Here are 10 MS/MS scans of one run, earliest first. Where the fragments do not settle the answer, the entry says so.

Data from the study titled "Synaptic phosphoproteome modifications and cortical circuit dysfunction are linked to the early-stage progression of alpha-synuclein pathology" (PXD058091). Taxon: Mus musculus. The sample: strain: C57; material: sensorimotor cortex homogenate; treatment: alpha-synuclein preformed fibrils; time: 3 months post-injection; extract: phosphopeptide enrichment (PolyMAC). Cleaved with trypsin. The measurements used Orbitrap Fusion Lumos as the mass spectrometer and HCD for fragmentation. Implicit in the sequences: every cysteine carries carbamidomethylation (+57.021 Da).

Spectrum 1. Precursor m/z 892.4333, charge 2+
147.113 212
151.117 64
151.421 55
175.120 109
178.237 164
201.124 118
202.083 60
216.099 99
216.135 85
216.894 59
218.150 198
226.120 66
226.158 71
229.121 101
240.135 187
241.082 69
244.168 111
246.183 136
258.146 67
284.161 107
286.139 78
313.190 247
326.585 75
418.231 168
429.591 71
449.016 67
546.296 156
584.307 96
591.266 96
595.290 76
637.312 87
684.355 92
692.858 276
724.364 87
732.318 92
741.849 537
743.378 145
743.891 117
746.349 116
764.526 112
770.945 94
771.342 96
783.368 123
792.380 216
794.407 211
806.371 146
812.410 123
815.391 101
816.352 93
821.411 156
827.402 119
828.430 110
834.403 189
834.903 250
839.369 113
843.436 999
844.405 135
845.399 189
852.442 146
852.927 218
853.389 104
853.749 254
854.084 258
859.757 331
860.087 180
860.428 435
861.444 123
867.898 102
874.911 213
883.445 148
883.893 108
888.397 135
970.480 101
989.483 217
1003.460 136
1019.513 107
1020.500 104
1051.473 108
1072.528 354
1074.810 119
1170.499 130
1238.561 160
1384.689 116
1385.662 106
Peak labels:
147.11	y1
201.12	b2
216.10	internal GSA
218.15	y2
240.14	internal SAV-H2O
258.15	internal SAV
284.16	b3-H2O
286.14	internal STP
313.19	internal PSK
418.23	y4
546.30	y5
692.86	y14-H3PO4²⁺
741.85	y14²⁺
743.38	y15-H3PO4²⁺
783.37	y15-H2O²⁺
792.38	y15²⁺
843.44	p-H3PO4²⁺
883.45	b9-H3PO4
970.48	b10-H3PO4
989.48	y10
1072.53	y11-H3PO4
1170.50	y11
1238.56	b12
1384.69	y14-H3PO4
Candidates, best first:
#1 LSTPSKT[Phospho]EGSAVQAEAK	70%
#2 LSTPSKTEGS[Phospho]AVQAEAK	25%
The doubt is over which residue is modified.

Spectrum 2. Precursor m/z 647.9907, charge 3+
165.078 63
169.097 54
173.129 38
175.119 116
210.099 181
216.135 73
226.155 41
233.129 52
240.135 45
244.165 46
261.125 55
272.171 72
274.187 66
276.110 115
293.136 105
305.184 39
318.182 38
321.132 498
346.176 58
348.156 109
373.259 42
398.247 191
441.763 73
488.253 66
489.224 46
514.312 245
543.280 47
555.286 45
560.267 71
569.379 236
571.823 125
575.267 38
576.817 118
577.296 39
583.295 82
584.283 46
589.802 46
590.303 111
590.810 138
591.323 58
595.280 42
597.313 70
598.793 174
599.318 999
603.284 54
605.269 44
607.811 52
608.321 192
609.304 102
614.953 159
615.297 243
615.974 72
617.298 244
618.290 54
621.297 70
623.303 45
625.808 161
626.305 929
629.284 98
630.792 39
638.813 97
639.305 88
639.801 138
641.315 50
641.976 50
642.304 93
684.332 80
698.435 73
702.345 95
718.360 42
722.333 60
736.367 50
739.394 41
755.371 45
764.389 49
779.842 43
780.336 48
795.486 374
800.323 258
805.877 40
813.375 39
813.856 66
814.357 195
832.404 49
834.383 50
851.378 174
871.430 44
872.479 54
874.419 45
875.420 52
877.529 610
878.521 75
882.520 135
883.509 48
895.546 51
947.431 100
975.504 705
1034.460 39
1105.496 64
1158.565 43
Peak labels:
175.12	y1
216.14	b2
398.25	y7²⁺
441.76	y8²⁺
514.31	y4
571.82	y10²⁺
698.44	y6
702.35	b8-H3PO4
795.49	y7
800.32	b8
875.42	b17-H2O²⁺
882.52	y8
Candidates, best first:
#1 KSS[Phospho]SSSGVPYSPAIPNKR	30%
#2 KSSS[Phospho]SSGVPYSPAIPNKR	25%
#3 KSSSS[Phospho]SGVPYSPAIPNKR	20%
#4 KSSSSS[Phospho]GVPYSPAIPNKR	15%
The doubt is over which residue is modified.

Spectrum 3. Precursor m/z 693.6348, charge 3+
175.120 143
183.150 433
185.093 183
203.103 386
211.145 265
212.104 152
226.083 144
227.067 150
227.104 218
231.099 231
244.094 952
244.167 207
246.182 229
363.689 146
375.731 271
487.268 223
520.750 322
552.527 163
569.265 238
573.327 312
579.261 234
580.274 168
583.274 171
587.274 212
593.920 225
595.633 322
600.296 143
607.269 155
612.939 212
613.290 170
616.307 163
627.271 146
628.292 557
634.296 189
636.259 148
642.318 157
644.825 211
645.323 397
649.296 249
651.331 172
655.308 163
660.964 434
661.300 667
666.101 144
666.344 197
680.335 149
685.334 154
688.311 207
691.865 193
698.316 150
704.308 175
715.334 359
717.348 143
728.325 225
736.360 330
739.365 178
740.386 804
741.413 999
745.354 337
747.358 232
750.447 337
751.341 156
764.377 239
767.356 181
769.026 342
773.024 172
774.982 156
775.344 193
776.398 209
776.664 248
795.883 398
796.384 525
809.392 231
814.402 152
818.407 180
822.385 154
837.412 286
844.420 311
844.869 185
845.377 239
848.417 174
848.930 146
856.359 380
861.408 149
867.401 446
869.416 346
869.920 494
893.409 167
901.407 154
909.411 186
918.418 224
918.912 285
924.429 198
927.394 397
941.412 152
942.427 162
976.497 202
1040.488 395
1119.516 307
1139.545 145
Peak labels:
175.12	y1
226.08	b2-H2O
227.07	b2-NH3
244.09	b2
520.75	y8²⁺
569.27	y4-H2O
587.27	y4
651.33	y5-CH4SO
680.34	y11-H3PO4²⁺
715.33	y5
795.88	y14-H3PO4²⁺
796.38	y14-H3PO4²⁺ isotope
814.40	y6
844.87	y14²⁺
845.38	y14²⁺ isotope
869.42	y15-H3PO4²⁺
869.92	y15-H3PO4²⁺ isotope
941.41	b9-H3PO4
976.50	y8-CH4SO
Candidates, best first:
#1 DQFGSSHS[Phospho]LPEVQQHM[Oxidation]R	85%
#2 DQFGSS[Phospho]HSLPEVQQHM[Oxidation]R	5%
The doubt is over which residue is modified.

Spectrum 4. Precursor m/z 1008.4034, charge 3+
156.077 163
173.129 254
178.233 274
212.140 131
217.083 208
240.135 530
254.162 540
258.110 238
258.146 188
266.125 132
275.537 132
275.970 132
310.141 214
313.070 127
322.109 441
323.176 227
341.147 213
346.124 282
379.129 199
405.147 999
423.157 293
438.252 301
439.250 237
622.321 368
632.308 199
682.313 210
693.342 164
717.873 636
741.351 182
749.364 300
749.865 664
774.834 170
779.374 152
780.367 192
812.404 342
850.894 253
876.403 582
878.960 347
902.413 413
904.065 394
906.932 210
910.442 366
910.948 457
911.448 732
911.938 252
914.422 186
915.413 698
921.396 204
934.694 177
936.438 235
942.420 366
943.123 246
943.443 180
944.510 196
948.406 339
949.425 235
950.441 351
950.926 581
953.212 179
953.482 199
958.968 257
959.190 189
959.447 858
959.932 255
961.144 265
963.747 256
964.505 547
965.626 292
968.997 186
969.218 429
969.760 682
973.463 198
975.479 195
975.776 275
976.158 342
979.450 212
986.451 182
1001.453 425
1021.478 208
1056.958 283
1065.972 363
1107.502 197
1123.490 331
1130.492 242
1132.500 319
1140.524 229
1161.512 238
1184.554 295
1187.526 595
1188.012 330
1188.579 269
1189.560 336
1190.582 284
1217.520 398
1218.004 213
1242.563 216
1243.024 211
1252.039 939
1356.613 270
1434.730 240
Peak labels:
217.08	b2
322.11	y3-H3PO4
346.12	b3
423.16	y4-H3PO4
682.31	b6-H2O
850.89	b15²⁺
915.41	b16²⁺
942.42	b17-NH3²⁺
950.93	b17²⁺
1001.45	b18²⁺
1056.96	b19-H2O²⁺
1065.97	b19²⁺
1123.49	b20²⁺
1140.52	b10-H2O
1187.53	b21²⁺
1243.02	b22-H2O²⁺
1252.04	b22²⁺
Candidates, best first:
#1 SEEKPETVEEEDRAAEATEDQETS[Phospho]M[Oxidation]S	75%
#2 SEEKPETVEEEDRAAEATEDQETSM[Oxidation]S[Phospho]	5%
#3 SEEKPETVEEEDRAAEATEDQET[Phospho]SM[Oxidation]S	5%
The doubt is over which residue is modified.

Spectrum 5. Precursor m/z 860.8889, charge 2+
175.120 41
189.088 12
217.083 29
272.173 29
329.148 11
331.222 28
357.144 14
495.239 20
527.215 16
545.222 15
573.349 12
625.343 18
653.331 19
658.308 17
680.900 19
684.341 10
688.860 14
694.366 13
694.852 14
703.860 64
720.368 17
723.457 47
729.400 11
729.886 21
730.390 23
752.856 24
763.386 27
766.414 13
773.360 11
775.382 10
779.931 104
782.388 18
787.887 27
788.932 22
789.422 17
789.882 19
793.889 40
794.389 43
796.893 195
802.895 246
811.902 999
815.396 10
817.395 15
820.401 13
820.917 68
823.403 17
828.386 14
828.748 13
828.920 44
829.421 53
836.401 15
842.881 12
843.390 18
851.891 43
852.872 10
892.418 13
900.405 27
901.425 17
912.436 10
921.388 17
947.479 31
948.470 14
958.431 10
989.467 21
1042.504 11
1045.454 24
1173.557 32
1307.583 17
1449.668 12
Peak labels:
175.12	y1
189.09	a2
217.08	b2
331.22	y2
357.14	b4-H2O
545.22	b6-H2O
573.35	y4
653.33	y12-H3PO4²⁺
658.31	b7-H2O
703.86	y13-H3PO4²⁺
729.40	y6-H3PO4
811.90	p-H3PO4²⁺
947.48	y8-H3PO4
958.43	y7
1045.45	y8
Candidates, best first:
#1 SETGSTISMSS[Phospho]LERR	35%
#2 SETGSTISMS[Phospho]SLERR	30%
#3 SETGSTIS[Phospho]MSSLERR	20%
#4 SETGS[Phospho]TISMSSLERR	10%
The doubt is over which residue is modified.

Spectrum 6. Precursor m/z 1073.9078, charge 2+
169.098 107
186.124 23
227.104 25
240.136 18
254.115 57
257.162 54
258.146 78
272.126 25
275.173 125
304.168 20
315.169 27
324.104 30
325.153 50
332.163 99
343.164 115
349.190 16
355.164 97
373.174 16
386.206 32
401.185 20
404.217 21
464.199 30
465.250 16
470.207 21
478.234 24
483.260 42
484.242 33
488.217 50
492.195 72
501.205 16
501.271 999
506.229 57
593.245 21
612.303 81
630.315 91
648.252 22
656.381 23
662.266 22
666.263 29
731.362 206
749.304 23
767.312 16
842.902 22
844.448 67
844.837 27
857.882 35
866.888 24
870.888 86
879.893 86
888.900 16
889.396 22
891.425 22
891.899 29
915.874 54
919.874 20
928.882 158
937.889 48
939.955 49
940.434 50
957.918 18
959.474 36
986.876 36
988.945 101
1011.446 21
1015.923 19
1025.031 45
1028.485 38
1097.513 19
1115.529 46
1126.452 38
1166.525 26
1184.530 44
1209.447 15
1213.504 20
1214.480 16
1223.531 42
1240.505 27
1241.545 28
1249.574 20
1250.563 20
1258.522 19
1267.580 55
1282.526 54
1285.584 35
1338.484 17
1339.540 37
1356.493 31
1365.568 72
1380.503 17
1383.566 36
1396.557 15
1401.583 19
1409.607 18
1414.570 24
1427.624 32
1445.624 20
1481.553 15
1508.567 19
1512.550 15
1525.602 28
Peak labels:
169.10	internal PA
227.10	internal EP
254.12	b3-H2O
257.16	y2-H2O
258.15	y2-NH3
272.13	b3
275.17	y2
315.17	a4
324.10	internal YC
325.15	b4-H2O
332.16	internal PAY
343.16	b4
355.16	internal PEQ
386.21	y3-H2O
404.22	y3
478.23	a5
483.26	y4-H2O
484.24	y4-NH3
488.22	b5-H2O
492.20	internal PAYC
501.27	y4
506.23	b5
593.25	internal PAYCT
612.30	y5-H2O
630.32	y5
648.25	b6-H2O
666.26	b6
731.36	y6
749.30	b7-H2O
767.31	b7
844.45	y7
937.89	y16-H3PO4²⁺
959.47	y8
986.88	y16²⁺
1115.53	y10-H3PO4
1213.50	y10
1282.53	y11-H3PO4
1380.50	y11
1383.57	y12-H3PO4
1481.55	y12
Candidates, best first:
#1 SSPAYCTS[Phospho]SS[Phospho]DITEPEQK	55%
#2 SSPAYCTS[Phospho]S[Phospho]SDITEPEQK	40%
The doubt is over which residue is modified.

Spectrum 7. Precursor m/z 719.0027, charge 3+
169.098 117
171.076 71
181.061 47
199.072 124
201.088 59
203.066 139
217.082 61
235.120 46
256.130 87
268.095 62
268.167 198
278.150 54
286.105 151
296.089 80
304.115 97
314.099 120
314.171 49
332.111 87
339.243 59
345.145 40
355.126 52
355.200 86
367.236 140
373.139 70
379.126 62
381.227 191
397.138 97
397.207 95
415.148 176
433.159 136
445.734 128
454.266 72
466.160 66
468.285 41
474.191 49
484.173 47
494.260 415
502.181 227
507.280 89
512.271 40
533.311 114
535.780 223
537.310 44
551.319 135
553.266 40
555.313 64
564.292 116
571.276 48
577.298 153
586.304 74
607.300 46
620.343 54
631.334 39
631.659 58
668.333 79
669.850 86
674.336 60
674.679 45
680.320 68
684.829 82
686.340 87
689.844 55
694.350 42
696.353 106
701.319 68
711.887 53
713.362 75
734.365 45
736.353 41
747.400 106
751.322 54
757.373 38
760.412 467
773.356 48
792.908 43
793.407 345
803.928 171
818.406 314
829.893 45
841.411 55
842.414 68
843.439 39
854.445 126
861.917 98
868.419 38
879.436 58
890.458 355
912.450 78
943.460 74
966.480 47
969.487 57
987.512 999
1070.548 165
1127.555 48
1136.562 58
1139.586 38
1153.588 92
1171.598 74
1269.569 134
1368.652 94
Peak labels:
169.10	internal PA
199.07	b2-H2O
203.07	internal SD
217.08	b2
235.12	internal PH
256.13	internal SPA
268.17	internal PAV
304.12	a3
314.10	b3-H2O
332.11	b3
355.20	internal SPAV
367.24	internal PAVV
381.23	y3
397.21	y7²⁺
415.15	b4-H2O
433.16	b4
445.73	y8²⁺
468.29	internal PAVVT
494.26	y9²⁺
502.18	b5-H2O
512.27	y4
535.78	y10-H3PO4²⁺
586.30	y11-H3PO4²⁺
684.83	y12²⁺
686.34	p-H3PO4³⁺
696.35	y6
734.37	y13²⁺
793.41	y7
818.41	y15²⁺
861.92	y16²⁺
890.46	y8
912.45	y17²⁺
987.51	y9
1070.55	y10-H3PO4
1171.60	y11-H3PO4
1269.57	y11
1368.65	y12
Candidates, best first:
#1 [Acetyl]-SSDTSPAVVTT[Phospho]PPPPSMPHK	99%

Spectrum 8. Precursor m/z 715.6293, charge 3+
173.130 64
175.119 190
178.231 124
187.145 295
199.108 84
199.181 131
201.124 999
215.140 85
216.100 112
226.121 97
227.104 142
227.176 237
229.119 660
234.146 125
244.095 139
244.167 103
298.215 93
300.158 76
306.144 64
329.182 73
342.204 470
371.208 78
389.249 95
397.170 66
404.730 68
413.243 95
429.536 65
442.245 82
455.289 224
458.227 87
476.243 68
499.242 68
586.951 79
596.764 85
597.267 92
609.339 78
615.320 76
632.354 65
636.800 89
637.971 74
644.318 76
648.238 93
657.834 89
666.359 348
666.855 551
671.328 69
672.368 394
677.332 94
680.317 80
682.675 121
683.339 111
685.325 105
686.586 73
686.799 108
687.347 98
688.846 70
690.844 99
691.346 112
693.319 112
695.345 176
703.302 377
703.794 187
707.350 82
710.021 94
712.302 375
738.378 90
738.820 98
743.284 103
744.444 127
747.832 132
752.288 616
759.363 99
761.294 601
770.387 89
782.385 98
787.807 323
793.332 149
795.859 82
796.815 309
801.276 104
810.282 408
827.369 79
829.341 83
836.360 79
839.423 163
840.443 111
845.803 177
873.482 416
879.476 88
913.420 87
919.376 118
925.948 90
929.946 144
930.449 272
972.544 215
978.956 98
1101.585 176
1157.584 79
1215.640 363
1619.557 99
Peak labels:
201.12	a2
229.12	b2
234.15	y2
298.22	internal ILA
342.20	b3
371.21	y3
397.17	y7²⁺
442.25	y4
455.29	b4
648.24	y12-H3PO4²⁺
695.35	y7-H3PO4
761.29	y14-H3PO4²⁺
793.33	y7
796.82	y15-H3PO4²⁺
801.28	y14-H2O²⁺
810.28	y14²⁺
845.80	y15²⁺
919.38	y9-H3PO4
1619.56	y14
Candidates, best first:
#1 DIILAPESCEGS[Phospho]PSS[Phospho]AHSK	40%
#2 DIILAPESCEGS[Phospho]PS[Phospho]SAHSK	30%
#3 DIILAPES[Phospho]CEGSPSS[Phospho]AHSK	15%
#4 DIILAPES[Phospho]CEGSPS[Phospho]SAHSK	10%
The doubt is over which residue is modified.

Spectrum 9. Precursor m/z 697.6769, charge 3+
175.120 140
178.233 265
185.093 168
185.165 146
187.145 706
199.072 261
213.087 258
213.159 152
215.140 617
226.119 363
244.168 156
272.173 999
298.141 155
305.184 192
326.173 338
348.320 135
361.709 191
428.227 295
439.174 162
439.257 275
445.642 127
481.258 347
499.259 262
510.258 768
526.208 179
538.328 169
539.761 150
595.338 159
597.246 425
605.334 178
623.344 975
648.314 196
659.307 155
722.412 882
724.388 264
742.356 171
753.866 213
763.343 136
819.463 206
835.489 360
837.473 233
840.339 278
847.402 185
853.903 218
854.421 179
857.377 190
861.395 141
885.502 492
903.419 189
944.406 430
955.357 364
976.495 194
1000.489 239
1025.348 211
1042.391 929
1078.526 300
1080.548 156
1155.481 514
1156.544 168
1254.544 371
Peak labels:
175.12	y1
185.09	internal PS
185.17	internal IV-CO
187.15	a2
213.09	internal PD
213.16	internal IV
215.14	b2
272.17	y2
326.17	internal PDI
428.23	y4-H3PO4
439.17	y3
439.26	internal PDII
499.26	y5-H3PO4
510.26	internal PSPDI
526.21	y4
538.33	internal PDIIV
597.25	y5
623.34	internal PSPDII
724.39	b7
742.36	y7-H3PO4
819.46	b8-H2O
837.47	b8
840.34	y7
857.38	y8-H3PO4
944.41	y9-H3PO4
955.36	y8
1025.35	y9-NH3
1042.39	y9
1155.48	y10
1156.54	y11-H3PO4
1254.54	y11
Candidates, best first:
#1 LTPSPDIIVLSDNEASS[Phospho]PR	95%

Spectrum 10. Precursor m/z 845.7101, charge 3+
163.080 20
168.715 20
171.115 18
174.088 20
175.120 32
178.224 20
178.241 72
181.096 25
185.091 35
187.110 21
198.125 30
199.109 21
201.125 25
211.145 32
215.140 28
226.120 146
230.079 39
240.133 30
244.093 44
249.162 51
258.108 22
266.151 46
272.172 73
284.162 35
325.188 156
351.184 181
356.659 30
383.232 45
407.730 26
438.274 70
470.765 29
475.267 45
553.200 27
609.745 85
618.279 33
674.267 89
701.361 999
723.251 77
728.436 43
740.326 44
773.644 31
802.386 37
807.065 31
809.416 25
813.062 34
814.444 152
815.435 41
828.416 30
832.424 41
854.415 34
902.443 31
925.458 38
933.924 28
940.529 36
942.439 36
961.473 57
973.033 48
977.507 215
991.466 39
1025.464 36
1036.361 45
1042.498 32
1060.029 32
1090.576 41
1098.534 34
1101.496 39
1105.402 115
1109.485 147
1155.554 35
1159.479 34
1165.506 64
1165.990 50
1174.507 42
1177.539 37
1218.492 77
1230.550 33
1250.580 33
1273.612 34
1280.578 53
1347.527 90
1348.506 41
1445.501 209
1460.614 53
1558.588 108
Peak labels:
175.12	y1
211.15	internal IP
351.18	y6²⁺
407.73	y7²⁺
475.27	y4
553.20	b10-H3PO4²⁺
609.75	b11-H3PO4²⁺
674.27	b12-H3PO4²⁺
701.36	y6
723.25	b12²⁺
814.44	y7
977.51	y8
1105.40	b10-H3PO4
1218.49	b11-H3PO4
1347.53	b12-H3PO4
1445.50	b12
1460.61	b13-H3PO4
1558.59	b13
Candidates, best first:
#1 [Gln->pyro-Glu]-QNS[Phospho]ATERADS[Phospho]IEIYIPEAQTR	65%
#2 [Gln->pyro-Glu]-QNSAT[Phospho]ERADS[Phospho]IEIYIPEAQTR	20%
#3 [Gln->pyro-Glu]-QNS[Phospho]AT[Phospho]ERADSIEIYIPEAQTR	5%
The doubt is over which residue is modified.